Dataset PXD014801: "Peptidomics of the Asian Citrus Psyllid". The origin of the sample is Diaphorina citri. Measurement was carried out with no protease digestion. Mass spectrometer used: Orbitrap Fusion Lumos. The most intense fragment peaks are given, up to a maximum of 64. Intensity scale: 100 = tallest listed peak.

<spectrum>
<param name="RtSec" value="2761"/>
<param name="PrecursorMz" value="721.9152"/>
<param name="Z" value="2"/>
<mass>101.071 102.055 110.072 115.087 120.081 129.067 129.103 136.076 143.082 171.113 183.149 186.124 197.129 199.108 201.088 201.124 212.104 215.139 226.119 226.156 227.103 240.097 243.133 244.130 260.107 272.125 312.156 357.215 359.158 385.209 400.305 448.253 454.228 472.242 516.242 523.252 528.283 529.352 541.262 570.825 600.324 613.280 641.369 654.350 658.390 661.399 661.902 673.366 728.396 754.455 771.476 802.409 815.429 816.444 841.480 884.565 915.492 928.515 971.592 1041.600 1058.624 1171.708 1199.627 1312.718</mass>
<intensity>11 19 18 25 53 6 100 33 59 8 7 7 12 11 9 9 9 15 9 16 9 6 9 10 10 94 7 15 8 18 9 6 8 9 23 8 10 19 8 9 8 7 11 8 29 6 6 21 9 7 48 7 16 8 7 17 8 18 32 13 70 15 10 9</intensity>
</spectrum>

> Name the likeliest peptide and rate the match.
AAEISSILEERIL-[Amidated] [0.99]

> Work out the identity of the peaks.
Imm-E = 102.055, a2+ = 115.087, b2+ = 143.082, AE internal = 201.088, IS internal = 201.124, EI-CO internal = 215.139, EI internal = 243.133, a3+ = 244.130, b3+ = 272.125, a4+ = 357.215, b4+ = 385.209, y3+ = 400.305, b5-H2O+ = 454.228, b5+ = 472.242, LEER internal = 528.283, y4+ = 529.352, b6-H2O+ = 541.262, b11++ = 600.324, y5-NH3+ = 641.369, b7-H2O+ = 654.350, y5+ = 658.390, y6-NH3+ = 754.455, y6+ = 771.476, y7+ = 884.565, y8+ = 971.592, y9-NH3+ = 1041.600, y9+ = 1058.624, y10+ = 1171.708, b11+ = 1199.627, b12+ = 1312.718

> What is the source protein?
ATP synthase subunit alpha, mitochondrial-like (LOC108253615, A0A3Q0JCM3), residues 43 to 55.